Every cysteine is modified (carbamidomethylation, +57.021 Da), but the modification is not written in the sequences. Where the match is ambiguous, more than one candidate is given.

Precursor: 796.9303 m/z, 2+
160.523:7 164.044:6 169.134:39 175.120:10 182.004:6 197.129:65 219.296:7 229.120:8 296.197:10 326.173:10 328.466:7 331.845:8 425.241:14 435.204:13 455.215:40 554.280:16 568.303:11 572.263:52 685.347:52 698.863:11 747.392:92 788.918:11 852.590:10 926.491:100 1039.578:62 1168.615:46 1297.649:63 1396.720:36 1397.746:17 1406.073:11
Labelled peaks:
175.12	y1
435.20	y3
572.26	y4
685.35	y5
926.49	y7
1039.58	y8
1168.62	y9
1297.65	y10
1396.72	y11
698.86	y11++
747.39	y12++
197.13	b2
296.20	b3
425.24	b4
554.28	b5
169.13	a2
229.12	int(VE)
326.17	int(PVE)
455.22	int(PVEE)
568.30	int(PVEEI)
Match: VPVEEIQIIHMER
Conf.: 0.99
Modified residues: none; Mass error: +4.3 ppm; Bonds covered: 10 of 12; Protein match: Protein DDI1 homolog 1 (DDI1, Q8WTU0); Location: 40-52; Taxon: Homo sapiens; Order taken from the database: Q7-I8, M11-E12

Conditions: Organism of origin: Homo sapiens. The enzyme used for digestion was trypsin. Fragmentation: HCD.